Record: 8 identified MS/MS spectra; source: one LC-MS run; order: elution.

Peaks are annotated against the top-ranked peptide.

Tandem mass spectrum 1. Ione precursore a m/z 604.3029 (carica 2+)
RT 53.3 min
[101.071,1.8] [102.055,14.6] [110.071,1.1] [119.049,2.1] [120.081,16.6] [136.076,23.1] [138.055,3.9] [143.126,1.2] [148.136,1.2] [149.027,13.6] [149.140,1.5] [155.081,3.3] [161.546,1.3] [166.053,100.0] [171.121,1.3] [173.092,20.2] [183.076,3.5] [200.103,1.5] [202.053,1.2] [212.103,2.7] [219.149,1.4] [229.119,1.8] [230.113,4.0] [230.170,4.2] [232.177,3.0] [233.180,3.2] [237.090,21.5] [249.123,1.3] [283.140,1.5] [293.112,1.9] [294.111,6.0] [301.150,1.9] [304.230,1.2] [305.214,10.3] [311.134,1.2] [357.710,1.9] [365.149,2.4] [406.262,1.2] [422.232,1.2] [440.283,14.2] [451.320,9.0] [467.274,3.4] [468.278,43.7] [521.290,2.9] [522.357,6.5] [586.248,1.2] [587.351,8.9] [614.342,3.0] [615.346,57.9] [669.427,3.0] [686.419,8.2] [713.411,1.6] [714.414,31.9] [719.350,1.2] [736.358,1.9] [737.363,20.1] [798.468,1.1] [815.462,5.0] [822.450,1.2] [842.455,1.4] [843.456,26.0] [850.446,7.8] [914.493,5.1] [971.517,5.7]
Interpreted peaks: 166.053 -> y1, 237.090 -> y2, 294.111 -> y3, 365.149 -> y4, 468.278 -> b1, 615.346 -> b2, 714.414 -> b3, 843.456 -> b4, 914.493 -> b5, 971.517 -> b6, 173.092 -> y2-64, 230.113 -> y3-64, 301.150 -> y4-64, 440.283 -> a1, 587.351 -> a2, 686.419 -> a3, 815.462 -> a4, 200.103 -> int AGA, 229.119 -> int VE, 102.055 -> imm(E), 120.081 -> imm(F), 136.076 -> imm(Y), 305.214 -> cleaved tag
Suggested sequence: [TMTpro]-YFVEAGAM[Oxidation]
Certainty: confident

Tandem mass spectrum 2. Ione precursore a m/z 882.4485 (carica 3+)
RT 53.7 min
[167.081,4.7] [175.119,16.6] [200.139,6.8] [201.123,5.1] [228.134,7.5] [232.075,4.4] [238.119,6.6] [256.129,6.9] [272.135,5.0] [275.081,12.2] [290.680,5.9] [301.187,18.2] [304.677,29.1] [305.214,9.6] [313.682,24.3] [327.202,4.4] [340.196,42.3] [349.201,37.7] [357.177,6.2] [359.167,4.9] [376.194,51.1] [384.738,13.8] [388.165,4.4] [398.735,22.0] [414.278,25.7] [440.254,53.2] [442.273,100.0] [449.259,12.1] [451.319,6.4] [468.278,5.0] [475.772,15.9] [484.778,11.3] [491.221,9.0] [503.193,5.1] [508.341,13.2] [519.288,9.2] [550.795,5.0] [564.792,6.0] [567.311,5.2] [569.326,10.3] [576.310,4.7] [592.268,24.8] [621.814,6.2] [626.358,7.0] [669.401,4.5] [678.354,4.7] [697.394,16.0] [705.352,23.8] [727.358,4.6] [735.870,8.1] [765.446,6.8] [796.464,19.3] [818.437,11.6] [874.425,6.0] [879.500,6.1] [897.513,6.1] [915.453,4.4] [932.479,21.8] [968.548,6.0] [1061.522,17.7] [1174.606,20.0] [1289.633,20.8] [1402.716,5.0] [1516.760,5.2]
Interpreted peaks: 175.119 -> y1, 376.194 -> y3, 491.221 -> y4, 592.268 -> y5, 705.352 -> y6, 818.437 -> y7, 932.479 -> y8, 1061.522 -> y9, 1174.606 -> y10, 1289.633 -> y11, 1402.716 -> y12, 1516.760 -> y13, 874.425 -> y15^2+, 442.273 -> b1, 626.358 -> b3, 313.682 -> b3^2+, 697.394 -> b4, 349.201 -> b4^2+, 796.464 -> b5, 398.735 -> b5^2+, 897.513 -> b6, 449.259 -> b6^2+, 968.548 -> b7, 484.778 -> b7^2+, 564.792 -> b8^2+, 621.814 -> b9^2+, 678.354 -> b10^2+, 735.870 -> b11^2+, 272.135 -> y2-17, 359.167 -> y3-17, 915.453 -> y8-17, 304.677 -> b3-18^2+, 340.196 -> b4-18^2+, 879.500 -> b6-18, 440.254 -> b6-18^2+, 475.772 -> b7-18^2+, 727.358 -> b11-17^2+, 414.278 -> a1, 669.401 -> a4, 200.139 -> int NL-28, 201.123 -> int VT, 228.134 -> int NL, 232.075 -> int AC[Carbamidomethyl], 238.119 -> int PSA-18, 256.129 -> int PSA, 275.081 -> int C[Carbamidomethyl]N, 357.177 -> int LEN, 388.165 -> int C[Carbamidomethyl]NL, 503.193 -> int C[Carbamidomethyl]NLD, 305.214 -> cleaved tag
Suggested sequence: [TMTpro]-HPSAVTAC[Carbamidomethyl]NLDLENLITDSNR selected as M+1
Certainty: confident

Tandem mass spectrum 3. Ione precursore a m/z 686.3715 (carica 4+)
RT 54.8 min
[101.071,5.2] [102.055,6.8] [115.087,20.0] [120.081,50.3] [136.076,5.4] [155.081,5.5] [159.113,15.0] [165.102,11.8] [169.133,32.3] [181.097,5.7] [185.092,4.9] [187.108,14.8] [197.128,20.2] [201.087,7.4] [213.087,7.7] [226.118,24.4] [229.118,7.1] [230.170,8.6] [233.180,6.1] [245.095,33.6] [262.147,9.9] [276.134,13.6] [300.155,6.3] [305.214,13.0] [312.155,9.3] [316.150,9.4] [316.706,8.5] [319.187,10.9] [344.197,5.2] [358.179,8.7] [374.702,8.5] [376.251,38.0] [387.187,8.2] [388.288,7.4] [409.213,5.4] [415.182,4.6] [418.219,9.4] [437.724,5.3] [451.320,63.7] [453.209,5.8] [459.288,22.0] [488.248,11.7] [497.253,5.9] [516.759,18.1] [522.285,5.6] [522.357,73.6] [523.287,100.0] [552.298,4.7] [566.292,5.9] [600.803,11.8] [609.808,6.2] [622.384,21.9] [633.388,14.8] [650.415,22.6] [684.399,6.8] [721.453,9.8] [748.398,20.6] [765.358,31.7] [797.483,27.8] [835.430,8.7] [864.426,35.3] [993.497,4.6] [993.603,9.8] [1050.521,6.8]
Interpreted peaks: 451.320 -> y1, 522.357 -> y2, 650.415 -> y3, 797.483 -> y4, 993.603 -> y6, 376.251 -> b1, 523.287 -> b2, 748.398 -> b4, 835.430 -> b5, 993.497 -> b7, 1050.521 -> b8, 633.388 -> y3-17, 459.288 -> b2-64, 684.399 -> b4-64, 159.113 -> int VS-28, 169.133 -> int PV-28, 185.092 -> int DP-28, 187.108 -> int VS, 197.128 -> int PV, 201.087 -> int EA, 213.087 -> int DP, 226.118 -> int PQ, 229.118 -> int VE, 245.095 -> int M[Oxidation]P, 276.134 -> int FQ, 300.155 -> int VEA, 312.155 -> int VDP, 316.150 -> int SVE, 344.197 -> int PVF, 387.187 -> int SVEA, 415.182 -> int EAVD, 101.071 -> imm(Q), 102.055 -> imm(E), 120.081 -> imm(F), 305.214 -> cleaved tag
Suggested sequence: [TMTpro]-AM[Oxidation]PQSGTGVSVEAVDPVFQAK[TMTpro]
Certainty: confident

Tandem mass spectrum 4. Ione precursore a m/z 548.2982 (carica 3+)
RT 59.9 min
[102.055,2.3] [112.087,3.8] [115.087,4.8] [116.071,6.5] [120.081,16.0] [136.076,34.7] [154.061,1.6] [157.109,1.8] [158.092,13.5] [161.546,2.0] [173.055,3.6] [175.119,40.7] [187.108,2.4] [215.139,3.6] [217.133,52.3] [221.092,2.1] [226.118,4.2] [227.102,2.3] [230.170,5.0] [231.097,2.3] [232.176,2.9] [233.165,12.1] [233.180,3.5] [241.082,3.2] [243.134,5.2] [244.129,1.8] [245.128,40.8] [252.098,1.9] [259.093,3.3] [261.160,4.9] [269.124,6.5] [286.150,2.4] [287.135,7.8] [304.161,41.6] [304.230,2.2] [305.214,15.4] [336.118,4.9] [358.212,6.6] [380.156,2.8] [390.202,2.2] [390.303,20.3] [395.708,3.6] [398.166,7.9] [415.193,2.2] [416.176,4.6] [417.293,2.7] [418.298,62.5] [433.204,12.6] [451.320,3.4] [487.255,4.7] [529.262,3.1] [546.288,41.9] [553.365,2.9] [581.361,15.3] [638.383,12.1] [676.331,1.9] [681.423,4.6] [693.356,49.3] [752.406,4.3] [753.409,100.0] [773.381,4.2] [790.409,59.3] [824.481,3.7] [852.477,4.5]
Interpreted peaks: 175.119 -> y1, 304.161 -> y2, 433.204 -> y3, 546.288 -> y4, 693.356 -> y5, 790.409 -> y6, 395.708 -> y6^2+, 418.298 -> b1, 581.361 -> b2, 638.383 -> b3, 753.409 -> b4, 852.477 -> b5, 157.109 -> y1-18, 158.092 -> y1-17, 286.150 -> y2-18, 287.135 -> y2-17, 415.193 -> y3-18, 416.176 -> y3-17, 529.262 -> y4-17, 676.331 -> y5-17, 773.381 -> y6-17, 390.303 -> a1, 553.365 -> a2, 824.481 -> a5, 173.055 -> int GD, 215.139 -> int IE-28, 217.133 -> int PF-28, 221.092 -> int YG, 231.097 -> int EE-28, 233.165 -> int FI-28, 241.082 -> int EE-18, 243.134 -> int IE, 245.128 -> int PF, 259.093 -> int EE, 261.160 -> int FI, 336.118 -> int YGD, 358.212 -> int PFI, 390.202 -> int FIE, 487.255 -> int PFIE, 102.055 -> imm(E), 112.087 -> imm(R-17), 120.081 -> imm(F), 136.076 -> imm(Y), 305.214 -> cleaved tag
Suggested sequence: [TMTpro]-LYGDVPFIEER selected as M+1
Certainty: confident

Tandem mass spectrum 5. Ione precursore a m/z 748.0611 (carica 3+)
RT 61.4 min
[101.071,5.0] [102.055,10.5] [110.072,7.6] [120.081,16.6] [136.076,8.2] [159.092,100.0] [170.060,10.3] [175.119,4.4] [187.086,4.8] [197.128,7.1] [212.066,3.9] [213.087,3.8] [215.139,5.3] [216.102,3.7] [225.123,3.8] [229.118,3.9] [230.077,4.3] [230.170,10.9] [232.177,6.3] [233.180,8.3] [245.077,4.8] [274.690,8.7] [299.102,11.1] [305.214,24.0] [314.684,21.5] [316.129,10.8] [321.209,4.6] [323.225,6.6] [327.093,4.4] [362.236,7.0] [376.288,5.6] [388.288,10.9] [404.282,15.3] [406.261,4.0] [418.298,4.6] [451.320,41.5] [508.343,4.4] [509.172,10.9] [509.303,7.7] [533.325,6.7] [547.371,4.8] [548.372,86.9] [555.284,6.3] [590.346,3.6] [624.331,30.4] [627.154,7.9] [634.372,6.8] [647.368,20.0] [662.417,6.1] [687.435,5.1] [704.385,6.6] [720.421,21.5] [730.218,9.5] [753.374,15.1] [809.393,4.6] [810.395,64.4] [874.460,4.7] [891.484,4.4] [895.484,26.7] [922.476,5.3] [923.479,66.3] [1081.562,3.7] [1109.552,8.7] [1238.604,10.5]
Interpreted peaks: 451.320 -> y1, 548.372 -> y2, 274.690 -> y2^2+, 662.417 -> y3, 891.484 -> y5, 362.236 -> b1, 509.303 -> b2, 624.331 -> b3, 753.374 -> b4, 810.395 -> b5, 923.479 -> b6, 1109.552 -> b7, 1238.604 -> b8, 874.460 -> y5-17, 895.484 -> a6, 1081.562 -> a7, 229.118 -> int ID, 230.077 -> int DN, 245.077 -> int N[Deamidated]E, 316.129 -> int WE, 102.055 -> imm(E), 120.081 -> imm(F), 159.092 -> imm(W), 305.214 -> cleaved tag
Suggested sequence: [TMTpro]-GFN[Deamidated]EGLWEIDNNPK[TMTpro]
Certainty: confident

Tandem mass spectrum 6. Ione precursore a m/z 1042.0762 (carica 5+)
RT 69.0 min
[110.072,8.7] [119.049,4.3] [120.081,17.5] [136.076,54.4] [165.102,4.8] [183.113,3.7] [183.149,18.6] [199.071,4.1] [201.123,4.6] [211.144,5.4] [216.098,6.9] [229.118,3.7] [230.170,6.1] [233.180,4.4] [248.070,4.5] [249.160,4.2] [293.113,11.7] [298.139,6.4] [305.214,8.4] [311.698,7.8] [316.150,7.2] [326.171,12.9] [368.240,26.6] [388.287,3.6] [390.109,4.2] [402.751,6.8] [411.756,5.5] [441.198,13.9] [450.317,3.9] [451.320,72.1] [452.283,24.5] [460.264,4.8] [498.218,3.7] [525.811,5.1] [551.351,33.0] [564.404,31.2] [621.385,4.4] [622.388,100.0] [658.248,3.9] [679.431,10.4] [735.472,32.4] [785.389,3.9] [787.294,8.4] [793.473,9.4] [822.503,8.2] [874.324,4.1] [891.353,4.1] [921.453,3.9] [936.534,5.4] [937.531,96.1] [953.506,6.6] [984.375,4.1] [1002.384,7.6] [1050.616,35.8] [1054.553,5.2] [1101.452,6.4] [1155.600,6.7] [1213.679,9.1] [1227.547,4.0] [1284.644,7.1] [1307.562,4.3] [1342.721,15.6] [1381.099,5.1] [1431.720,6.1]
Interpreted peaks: 451.320 -> y1, 564.404 -> y2, 679.431 -> y3, 793.473 -> y4, 953.506 -> y5, 1054.553 -> y6, 1155.600 -> y7, 1284.644 -> y8, 1431.720 -> y9, 921.453 -> y13^2+, 1227.547 -> y18^2+, 1307.562 -> y19^2+, 1381.099 -> y20^2+, 452.283 -> b1, 551.351 -> b2, 622.388 -> b3, 735.472 -> b4, 822.503 -> b5, 937.531 -> b6, 1050.616 -> b7, 1213.679 -> b8, 1342.721 -> b9, 183.113 -> int IS-18, 183.149 -> int PI-28, 201.123 -> int IS, 211.144 -> int PI, 216.098 -> int SQ, 229.118 -> int DL, 248.070 -> int C[Carbamidomethyl]S, 293.113 -> int YE, 298.139 -> int ISD-18, 316.150 -> int ISD, 326.171 -> int PID, 390.109 -> int C[Carbamidomethyl]ND, 441.198 -> int PIDD, 498.218 -> int PIDDG, 658.248 -> int PIDDGC[Carbamidomethyl], 110.072 -> imm(H), 120.081 -> imm(F), 136.076 -> imm(Y), 305.214 -> cleaved tag
Suggested sequence: [TMTpro]-FVAISDLYEPIDDGC[Carbamidomethyl]ESQVFC[Carbamidomethyl]SC[Carbamidomethyl]SYDATTHFETTC[Carbamidomethyl]NDIK[TMTpro] selected as M+3
Certainty: confident

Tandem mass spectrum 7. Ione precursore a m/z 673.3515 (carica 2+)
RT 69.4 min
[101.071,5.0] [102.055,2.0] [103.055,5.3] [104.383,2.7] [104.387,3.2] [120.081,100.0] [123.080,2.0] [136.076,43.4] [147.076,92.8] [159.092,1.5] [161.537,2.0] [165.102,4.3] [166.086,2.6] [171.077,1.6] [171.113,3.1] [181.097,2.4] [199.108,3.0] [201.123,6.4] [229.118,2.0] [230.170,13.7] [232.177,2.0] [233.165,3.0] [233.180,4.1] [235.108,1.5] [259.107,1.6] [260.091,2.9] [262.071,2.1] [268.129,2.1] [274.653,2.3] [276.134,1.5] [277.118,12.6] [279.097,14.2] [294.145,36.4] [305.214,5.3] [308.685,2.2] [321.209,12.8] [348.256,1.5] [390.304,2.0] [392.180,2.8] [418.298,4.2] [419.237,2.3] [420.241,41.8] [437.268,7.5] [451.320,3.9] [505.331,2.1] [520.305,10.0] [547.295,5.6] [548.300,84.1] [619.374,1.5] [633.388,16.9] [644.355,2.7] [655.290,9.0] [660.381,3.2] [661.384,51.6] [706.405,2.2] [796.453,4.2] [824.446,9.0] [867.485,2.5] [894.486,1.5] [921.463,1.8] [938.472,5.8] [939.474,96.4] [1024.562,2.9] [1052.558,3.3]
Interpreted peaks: 147.076 -> y1, 294.145 -> y2, 420.241 -> b1, 548.300 -> b2, 661.384 -> b3, 824.446 -> b4, 939.474 -> b5, 1052.558 -> b6, 276.134 -> y2-18, 277.118 -> y2-17, 644.355 -> b3-17, 921.463 -> b5-18, 520.305 -> a2, 633.388 -> a3, 796.453 -> a4, 1024.562 -> a6, 201.123 -> int DI-28, 229.118 -> int DI, 279.097 -> int YD, 392.180 -> int IYD, 101.071 -> imm(Q), 120.081 -> imm(F), 136.076 -> imm(Y), 305.214 -> cleaved tag
Suggested sequence: [TMTpro]-DQIYDIFQ
Certainty: confident

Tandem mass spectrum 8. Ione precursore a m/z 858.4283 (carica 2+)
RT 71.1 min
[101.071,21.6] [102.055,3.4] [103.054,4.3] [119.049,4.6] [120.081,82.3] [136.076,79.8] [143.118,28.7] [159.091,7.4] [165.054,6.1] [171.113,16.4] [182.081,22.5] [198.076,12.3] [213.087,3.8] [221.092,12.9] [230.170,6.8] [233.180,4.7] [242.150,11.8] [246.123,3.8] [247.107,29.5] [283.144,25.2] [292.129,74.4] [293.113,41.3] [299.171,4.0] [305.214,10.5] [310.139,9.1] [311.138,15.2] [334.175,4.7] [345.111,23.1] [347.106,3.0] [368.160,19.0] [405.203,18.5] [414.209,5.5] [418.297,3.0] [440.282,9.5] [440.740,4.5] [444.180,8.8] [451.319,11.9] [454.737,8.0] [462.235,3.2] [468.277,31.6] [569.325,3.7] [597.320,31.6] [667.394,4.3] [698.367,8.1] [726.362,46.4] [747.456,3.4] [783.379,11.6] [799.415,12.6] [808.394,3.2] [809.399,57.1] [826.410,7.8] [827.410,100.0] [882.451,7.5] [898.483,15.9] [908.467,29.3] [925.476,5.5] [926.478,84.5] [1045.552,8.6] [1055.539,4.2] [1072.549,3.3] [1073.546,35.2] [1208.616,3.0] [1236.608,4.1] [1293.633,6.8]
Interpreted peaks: 182.081 -> y1, 310.139 -> y2, 468.277 -> b1, 597.320 -> b2, 726.362 -> b3, 827.410 -> b4, 926.478 -> b5, 1073.546 -> b6, 1236.608 -> b7, 1293.633 -> b8, 292.129 -> y2-18, 293.113 -> y2-17, 462.235 -> y4-18, 809.399 -> b4-18, 908.467 -> b5-18, 1055.539 -> b6-18, 440.282 -> a1, 569.325 -> a2, 698.367 -> a3, 799.415 -> a4, 898.483 -> a5, 1045.552 -> a6, 1208.616 -> a7, 143.118 -> int GL-28, 171.113 -> int GL, 221.092 -> int YG, 242.150 -> int LQ, 283.144 -> int FY-28, 299.171 -> int GLQ, 311.138 -> int FY, 334.175 -> int YGL, 368.160 -> int FYG, 101.071 -> imm(Q), 102.055 -> imm(E), 120.081 -> imm(F), 136.076 -> imm(Y), 305.214 -> cleaved tag
Suggested sequence: [TMTpro]-YEETVFYGLQY
Certainty: confident

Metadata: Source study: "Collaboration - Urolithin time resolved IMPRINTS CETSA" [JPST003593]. organism=Homo sapiens. Time-resolved IMPRINTS-CETSA was used to profile changes in protein thermal stability and abundance in HEK293 cells treated with urolithin. Cells from three biological replicates treated with DMSO or urolithin for 30 min, 2 h, 6 h and 12 h were heated and multiplexed with TMT16 labels, and each multiplex was fractionated before LC-MS. Sample conditions: strain: HEK293; material: cells; fraction: 8. Digestion: trypsin. Recorded with HCD fragmentation (instrument: Q Exactive).